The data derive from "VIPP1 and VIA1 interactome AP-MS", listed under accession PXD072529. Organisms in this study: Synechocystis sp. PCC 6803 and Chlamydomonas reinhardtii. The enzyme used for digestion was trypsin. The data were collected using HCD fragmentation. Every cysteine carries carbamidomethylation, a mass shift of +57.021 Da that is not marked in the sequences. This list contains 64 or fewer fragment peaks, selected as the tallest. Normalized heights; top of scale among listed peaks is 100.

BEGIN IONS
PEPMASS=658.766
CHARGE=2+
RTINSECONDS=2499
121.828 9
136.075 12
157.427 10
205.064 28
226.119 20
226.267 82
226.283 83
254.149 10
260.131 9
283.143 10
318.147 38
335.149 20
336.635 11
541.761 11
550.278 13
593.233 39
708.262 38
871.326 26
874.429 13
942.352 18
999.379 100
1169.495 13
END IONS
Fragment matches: 136.075 [Imm-Y] | 205.064 [b2] | 254.149 [b3-CH4SO] | 318.147 [b3] | 335.149 [y2] | 593.233 [y4] | 708.262 [y5] | 871.326 [y6] | 942.352 [y7] | 999.379 [y8] | 1169.495 [y10]
Hits:
#1 M[Oxidation]GIGAYN[Deamidated]EECR: 99%
Monoisotopic mass: 1315.5173 Da
Residues the ladder does not order: C10-R11